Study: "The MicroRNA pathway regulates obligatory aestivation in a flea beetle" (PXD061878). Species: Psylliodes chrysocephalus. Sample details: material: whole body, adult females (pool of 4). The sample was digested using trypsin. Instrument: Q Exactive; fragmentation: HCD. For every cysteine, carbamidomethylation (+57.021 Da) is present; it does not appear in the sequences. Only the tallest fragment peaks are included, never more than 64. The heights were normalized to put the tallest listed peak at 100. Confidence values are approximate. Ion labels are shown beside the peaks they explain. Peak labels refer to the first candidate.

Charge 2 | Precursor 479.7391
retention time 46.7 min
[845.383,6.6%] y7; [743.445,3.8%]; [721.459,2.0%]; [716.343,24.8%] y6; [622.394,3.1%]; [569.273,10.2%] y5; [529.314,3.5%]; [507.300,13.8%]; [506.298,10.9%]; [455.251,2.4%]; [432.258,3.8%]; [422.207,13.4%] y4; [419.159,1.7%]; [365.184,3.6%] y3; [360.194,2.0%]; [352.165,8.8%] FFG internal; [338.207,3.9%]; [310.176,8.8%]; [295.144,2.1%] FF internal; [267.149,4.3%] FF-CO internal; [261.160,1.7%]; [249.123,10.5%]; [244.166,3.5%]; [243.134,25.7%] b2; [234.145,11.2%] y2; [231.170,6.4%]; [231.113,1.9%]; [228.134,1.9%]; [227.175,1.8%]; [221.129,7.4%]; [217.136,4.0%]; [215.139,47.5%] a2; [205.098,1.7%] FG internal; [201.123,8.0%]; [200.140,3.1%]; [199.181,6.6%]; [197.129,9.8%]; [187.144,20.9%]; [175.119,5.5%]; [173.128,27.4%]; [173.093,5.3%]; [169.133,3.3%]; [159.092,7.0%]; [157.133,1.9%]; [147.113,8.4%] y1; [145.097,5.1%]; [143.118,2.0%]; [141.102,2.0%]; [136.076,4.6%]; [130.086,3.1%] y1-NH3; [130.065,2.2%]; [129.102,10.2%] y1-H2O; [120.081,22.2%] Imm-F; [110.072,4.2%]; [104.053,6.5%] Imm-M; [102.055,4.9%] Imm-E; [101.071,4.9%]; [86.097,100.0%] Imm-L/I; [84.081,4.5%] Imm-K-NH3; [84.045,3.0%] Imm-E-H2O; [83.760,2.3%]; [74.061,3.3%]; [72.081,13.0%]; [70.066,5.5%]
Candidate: LEFFGMSK
Match confidence: very high, 99%
Other possibilities: none
Modified residues: none | Formula: C45H67N9O12S | Precursor mass error: +0.7 ppm | Intensity explained: 57% | Backbone bonds with an ion: 7 of 7 | Precursor neutral mass: 957.464 Da